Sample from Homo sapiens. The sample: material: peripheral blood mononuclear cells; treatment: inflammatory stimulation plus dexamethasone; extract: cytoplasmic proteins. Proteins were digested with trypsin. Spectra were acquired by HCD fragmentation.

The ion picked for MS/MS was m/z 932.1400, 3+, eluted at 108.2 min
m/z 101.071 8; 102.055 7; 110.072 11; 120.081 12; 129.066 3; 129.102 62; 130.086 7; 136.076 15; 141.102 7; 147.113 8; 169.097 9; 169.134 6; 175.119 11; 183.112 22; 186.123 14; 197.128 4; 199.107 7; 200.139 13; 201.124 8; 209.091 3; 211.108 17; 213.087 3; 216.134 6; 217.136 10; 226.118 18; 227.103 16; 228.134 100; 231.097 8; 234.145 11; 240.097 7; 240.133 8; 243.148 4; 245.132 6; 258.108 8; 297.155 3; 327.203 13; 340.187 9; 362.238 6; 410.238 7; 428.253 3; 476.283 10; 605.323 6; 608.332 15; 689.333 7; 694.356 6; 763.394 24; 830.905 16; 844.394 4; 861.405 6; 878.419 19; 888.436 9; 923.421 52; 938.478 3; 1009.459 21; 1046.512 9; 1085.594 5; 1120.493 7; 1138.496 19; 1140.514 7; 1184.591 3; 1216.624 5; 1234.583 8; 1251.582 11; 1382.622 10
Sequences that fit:
- LNVTEQEKIDKLMIEMDGTENKSK via the M+1 peak	fairly high, 90%
Molecular formula: C117H201N31O43S2 | Calculated monoisotopic mass: 2792.3936 Da | Share of listed intensity explained: 61%
Fragment ions:
m/z 147.113: y1
m/z 234.145: y2
m/z 362.238: y3
m/z 476.283: y4
m/z 605.323: y5
m/z 763.394: y7
m/z 878.419: y8
m/z 1009.459: y9
m/z 1138.496: y10
m/z 1251.582: y11
m/z 1382.622: y12
m/z 228.134: b2
m/z 327.203: b3
m/z 428.253: b4
m/z 129.102: y1-18
m/z 130.086: y1-17
m/z 216.134: y2-18
m/z 861.405: y8-17
m/z 1120.493: y10-18
m/z 1046.512: y18-17(2+)
m/z 211.108: b2-17
m/z 410.238: b4-18
m/z 200.139: a2
m/z 183.112: int. VT-18
m/z 201.124: int. VT
m/z 213.087: int. TE-18
m/z 217.136: int. LM-28
m/z 231.097: int. TE
m/z 240.097: int. EQ-18
m/z 245.132: int. LM
m/z 258.108: int. EQ
m/z 101.071: imm(Q)
m/z 102.055: imm(E)